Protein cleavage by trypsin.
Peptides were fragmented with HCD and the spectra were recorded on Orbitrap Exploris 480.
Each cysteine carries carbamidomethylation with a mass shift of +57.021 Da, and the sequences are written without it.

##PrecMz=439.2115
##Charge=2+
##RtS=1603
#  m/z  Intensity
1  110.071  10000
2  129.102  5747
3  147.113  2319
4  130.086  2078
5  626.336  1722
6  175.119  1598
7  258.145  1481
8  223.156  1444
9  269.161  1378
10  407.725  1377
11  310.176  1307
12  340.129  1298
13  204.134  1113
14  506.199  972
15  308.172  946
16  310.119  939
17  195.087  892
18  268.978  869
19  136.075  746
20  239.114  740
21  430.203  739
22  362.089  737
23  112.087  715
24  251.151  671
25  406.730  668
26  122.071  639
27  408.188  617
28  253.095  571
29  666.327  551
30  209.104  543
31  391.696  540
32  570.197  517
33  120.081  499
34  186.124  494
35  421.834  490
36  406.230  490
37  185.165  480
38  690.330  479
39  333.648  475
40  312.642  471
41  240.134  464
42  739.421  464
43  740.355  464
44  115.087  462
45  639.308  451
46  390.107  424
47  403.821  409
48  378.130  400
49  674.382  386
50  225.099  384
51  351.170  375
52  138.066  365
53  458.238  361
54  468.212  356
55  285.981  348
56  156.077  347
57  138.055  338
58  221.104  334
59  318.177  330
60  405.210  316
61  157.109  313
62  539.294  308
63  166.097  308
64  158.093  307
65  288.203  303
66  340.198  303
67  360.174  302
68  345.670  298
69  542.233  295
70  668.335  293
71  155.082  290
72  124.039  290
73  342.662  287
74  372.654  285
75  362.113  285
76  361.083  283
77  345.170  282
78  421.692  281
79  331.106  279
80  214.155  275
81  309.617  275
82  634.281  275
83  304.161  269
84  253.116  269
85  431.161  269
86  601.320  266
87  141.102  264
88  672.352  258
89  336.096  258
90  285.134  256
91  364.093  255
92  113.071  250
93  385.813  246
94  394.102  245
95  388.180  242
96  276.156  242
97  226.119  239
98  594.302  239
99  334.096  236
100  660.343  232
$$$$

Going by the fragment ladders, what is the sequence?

The neutral mass is 876.408 Da for the 2+ precursor at m/z 439.2115.

y-ion series, C-terminus onward, starting at 19.018 (water plus a proton):
y1 147.113: +128.095 = K
y2 204.134: +57.021 = G
y3 318.177: +114.043 = N
y4 405.210: +87.033 = S
y6 639.308: +234.098 = maybe A + Y, or F + S, or H + P; order not shown
y7 740.355: +101.047 = T
MH+ - last y ion: 137.06 = H

These steps get as far as HT[234.098 Da]SNGK, leaving the gaps open.

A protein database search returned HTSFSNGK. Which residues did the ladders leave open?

234.098 Da is SF, whose residues add up to 234.100.
Peptide mass: 876.409 Da (calculated).

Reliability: 0.99
Ions assigned: imm. H 110.071 | y(1)-18 129.102 | y(1) 147.113 | y(1)-17 130.086 | y(2) 204.134 | b(2) 239.114 | p-18(2+) 430.203 | imm. F 120.081 | y(2)-18 186.124 | y(7) 740.355 | y(6) 639.308 | b(2)-18 221.104 | y(3) 318.177 | y(4) 405.210 | b(5)-18 542.233 | y(4)-17 388.180